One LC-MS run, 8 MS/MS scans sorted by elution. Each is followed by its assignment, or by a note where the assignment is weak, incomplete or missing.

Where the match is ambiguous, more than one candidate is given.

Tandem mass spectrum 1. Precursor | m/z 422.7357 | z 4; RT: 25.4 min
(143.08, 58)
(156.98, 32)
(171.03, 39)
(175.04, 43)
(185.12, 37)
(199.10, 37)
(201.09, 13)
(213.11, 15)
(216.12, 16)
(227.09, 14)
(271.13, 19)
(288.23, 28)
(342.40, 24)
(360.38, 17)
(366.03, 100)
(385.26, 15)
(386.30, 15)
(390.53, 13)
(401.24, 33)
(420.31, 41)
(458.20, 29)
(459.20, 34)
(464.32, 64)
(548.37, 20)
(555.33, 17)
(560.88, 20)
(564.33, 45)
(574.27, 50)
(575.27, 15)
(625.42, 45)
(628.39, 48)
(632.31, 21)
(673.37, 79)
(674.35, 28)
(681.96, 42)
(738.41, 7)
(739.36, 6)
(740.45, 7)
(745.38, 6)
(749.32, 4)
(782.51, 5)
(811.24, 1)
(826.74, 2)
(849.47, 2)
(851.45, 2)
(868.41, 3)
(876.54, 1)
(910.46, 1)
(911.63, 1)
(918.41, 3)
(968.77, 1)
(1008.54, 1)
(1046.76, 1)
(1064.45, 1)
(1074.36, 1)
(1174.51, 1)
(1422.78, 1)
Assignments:
175.04 y1+
401.24 y3+
201.09 y3++
458.20 y4+
555.33 y5+
390.53 y7++
560.88 y10++
625.42 y11++
681.96 y12++
738.41 y13++
213.11 b2+
156.98 y1-H2O+
918.41 y8-NH3+
185.12 a2+
Rank 1: VLLLEANRHSPGPER
Reliability: 0.98
Precursor error: -1.7 ppm | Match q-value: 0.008 | Observed mass: 1686.914 Da

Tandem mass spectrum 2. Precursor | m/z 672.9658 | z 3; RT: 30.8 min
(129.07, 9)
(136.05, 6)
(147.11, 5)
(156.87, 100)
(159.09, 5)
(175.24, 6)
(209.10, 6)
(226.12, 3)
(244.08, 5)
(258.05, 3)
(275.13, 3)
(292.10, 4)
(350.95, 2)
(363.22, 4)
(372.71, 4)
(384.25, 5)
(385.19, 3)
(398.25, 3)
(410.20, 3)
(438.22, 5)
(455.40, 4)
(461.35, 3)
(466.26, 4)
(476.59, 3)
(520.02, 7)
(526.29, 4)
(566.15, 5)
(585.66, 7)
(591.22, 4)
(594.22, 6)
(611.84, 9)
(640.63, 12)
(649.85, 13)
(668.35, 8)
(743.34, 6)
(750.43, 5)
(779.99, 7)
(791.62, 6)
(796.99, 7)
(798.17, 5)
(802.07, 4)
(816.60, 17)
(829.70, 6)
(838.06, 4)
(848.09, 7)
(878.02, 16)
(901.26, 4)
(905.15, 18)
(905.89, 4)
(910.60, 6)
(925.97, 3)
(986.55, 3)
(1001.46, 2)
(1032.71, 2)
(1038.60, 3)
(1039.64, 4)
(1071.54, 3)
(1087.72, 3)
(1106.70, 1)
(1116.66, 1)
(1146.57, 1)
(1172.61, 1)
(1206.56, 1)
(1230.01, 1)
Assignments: no ion series assigned
Rank 1: unidentified
Observed mass: 2015.876 Da

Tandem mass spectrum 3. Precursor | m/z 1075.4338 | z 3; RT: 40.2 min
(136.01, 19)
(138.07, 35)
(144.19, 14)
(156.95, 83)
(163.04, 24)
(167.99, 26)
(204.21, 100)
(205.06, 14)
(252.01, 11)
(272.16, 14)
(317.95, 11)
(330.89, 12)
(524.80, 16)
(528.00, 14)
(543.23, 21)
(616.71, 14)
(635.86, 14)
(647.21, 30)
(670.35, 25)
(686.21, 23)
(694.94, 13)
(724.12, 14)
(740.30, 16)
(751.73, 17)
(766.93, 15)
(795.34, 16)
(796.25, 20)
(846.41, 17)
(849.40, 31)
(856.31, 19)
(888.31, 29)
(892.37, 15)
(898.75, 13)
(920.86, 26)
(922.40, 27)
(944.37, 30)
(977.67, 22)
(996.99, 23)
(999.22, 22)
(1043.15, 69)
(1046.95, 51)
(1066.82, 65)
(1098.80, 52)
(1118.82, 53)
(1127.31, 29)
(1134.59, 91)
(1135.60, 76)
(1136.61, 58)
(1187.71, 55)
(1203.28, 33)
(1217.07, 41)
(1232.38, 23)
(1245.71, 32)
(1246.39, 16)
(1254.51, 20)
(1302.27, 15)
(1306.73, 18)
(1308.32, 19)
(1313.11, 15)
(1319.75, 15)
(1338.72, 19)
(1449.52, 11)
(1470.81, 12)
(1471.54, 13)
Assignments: no ion series assigned
Rank 1: no peptide assigned
Observed mass: 3223.280 Da

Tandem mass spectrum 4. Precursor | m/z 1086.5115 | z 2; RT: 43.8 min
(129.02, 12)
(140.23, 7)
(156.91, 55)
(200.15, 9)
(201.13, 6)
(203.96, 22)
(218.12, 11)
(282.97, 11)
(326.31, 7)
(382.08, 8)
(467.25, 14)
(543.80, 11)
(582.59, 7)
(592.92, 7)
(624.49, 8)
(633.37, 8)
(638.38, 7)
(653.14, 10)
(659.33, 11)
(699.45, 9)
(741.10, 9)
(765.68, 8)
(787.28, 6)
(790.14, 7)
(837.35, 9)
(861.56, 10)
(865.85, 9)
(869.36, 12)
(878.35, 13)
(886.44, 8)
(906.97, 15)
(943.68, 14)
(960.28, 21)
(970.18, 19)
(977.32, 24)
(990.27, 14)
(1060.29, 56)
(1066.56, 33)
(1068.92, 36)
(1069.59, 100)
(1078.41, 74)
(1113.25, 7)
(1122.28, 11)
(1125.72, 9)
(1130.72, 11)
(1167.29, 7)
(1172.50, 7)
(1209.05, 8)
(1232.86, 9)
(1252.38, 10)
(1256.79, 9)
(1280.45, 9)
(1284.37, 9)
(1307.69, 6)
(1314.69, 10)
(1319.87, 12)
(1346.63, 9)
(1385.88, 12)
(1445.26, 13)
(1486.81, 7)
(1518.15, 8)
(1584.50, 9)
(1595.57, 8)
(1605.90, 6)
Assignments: no ion series assigned
Rank 1: none found
Observed mass: 2171.008 Da

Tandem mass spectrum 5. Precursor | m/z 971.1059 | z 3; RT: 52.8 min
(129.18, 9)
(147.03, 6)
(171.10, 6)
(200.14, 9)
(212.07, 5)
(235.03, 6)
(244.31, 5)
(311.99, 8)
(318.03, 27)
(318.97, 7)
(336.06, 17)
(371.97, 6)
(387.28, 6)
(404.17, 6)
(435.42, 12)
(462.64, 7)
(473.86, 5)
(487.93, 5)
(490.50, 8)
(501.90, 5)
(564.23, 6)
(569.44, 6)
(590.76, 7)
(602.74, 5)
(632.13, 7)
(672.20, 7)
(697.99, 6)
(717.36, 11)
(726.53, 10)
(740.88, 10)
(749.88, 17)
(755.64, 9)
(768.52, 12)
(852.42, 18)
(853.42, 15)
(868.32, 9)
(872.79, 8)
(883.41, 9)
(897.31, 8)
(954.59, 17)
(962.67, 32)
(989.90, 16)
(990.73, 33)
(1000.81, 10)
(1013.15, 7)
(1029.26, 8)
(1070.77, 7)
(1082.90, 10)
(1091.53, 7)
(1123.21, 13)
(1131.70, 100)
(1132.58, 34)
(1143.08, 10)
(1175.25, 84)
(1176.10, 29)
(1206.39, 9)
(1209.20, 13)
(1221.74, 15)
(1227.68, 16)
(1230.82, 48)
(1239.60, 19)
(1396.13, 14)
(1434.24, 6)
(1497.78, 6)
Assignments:
717.36 y6+
1206.39 y11+
697.99 y13++
755.64 y14++
852.42 y16++
954.59 y18++
989.90 y19++
1082.90 y21++
1131.70 y22++
1175.25 y23++
336.06 b3+
435.42 b4+
897.31 b18++
171.10 b2-H2O+
318.03 b3-H2O+
632.13 b6-H2O+
Rank 1: STFVQSPADACTPPDTSSASEDEGSLRR
Reliability: 0.90
Precursor error: +0.7 ppm | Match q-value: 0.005 | Observed mass: 2910.296 Da

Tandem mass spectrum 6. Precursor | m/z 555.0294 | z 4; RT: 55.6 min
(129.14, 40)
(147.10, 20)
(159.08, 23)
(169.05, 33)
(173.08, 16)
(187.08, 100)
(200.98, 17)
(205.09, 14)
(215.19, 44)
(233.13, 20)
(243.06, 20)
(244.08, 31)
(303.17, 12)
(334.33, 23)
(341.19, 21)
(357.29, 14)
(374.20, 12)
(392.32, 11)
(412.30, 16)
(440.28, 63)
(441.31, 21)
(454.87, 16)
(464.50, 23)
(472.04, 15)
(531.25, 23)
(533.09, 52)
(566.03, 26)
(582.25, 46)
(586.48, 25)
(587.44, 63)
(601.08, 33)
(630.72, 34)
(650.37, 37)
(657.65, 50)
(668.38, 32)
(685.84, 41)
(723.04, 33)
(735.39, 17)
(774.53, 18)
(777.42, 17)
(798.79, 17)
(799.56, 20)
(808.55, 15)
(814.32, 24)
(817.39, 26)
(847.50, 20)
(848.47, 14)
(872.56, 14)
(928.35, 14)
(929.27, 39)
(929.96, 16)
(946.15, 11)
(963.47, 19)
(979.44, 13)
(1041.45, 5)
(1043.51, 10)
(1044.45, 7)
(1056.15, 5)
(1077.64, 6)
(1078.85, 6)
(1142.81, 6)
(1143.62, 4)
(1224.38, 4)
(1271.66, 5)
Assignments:
303.17 y2+
531.25 y4+
668.38 y5+
928.35 y7+
1043.51 y8+
586.48 y9++
817.39 y13++
630.72 y15+++
215.19 b2+
1271.66 b11-H2O+
187.08 a2+
1044.45 y8+ isotope
Rank 1: TLLEQNMESKDLFHVEQR
Reliability: 0.90
Precursor error: -0.5 ppm | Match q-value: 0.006 | Observed mass: 2216.088 Da

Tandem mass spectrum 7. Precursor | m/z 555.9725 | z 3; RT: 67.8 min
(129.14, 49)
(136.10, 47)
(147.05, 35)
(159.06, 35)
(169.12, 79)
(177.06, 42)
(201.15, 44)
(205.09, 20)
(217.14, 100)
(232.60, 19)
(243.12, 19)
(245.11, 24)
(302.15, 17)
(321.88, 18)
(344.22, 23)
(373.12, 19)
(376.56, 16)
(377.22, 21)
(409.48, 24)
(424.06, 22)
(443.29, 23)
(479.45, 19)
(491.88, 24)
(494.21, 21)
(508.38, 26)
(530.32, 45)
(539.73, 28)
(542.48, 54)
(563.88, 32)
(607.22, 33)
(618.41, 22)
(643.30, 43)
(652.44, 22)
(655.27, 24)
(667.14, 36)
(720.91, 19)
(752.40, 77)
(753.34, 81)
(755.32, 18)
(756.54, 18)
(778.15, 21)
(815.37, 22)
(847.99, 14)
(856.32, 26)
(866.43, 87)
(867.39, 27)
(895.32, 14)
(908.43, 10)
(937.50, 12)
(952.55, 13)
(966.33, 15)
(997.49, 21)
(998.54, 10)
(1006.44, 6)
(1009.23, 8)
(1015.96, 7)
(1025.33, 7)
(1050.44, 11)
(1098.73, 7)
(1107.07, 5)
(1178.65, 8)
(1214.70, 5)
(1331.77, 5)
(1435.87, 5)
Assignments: no ion series assigned
Rank 1: unidentified
Observed mass: 1664.896 Da

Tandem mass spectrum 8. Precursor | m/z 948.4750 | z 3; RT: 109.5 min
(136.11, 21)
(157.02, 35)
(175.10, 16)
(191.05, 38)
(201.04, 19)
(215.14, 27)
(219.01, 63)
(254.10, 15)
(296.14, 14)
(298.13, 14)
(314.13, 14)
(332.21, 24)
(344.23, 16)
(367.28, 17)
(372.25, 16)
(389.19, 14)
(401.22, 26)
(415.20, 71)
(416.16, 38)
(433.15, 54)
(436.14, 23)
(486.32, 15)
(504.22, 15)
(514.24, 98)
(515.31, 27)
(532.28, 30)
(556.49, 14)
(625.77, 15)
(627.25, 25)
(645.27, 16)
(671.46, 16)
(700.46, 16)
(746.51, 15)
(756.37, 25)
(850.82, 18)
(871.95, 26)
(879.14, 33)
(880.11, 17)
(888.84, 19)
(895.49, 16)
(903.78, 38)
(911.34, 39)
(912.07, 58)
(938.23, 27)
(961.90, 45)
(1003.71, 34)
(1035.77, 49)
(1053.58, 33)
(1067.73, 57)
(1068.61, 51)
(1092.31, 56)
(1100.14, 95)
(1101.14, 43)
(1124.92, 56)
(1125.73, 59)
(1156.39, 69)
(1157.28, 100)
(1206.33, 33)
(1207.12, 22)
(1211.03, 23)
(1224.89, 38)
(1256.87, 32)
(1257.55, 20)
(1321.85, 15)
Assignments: no ion series assigned
Rank 1: no peptide assigned
Observed mass: 2842.403 Da

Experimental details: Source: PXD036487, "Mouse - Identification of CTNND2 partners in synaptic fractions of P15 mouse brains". Sample origin: Mus musculus. Brain subcellular fractionation gave CHAPS-solubilised synaptic membranes; co-IP used anti-CTNND2 or IgG cross-linked to protein G magnetic beads; on-bead trypsin/LysC digestion; C18 StageTip desalting; LC-MS/MS on an Orbitrap Fusion. The protein sample was treated with trypsin for digestion. The spectra come from Orbitrap Fusion, and fragmentation was by HCD. Fragment tolerance: 0.5 m/z.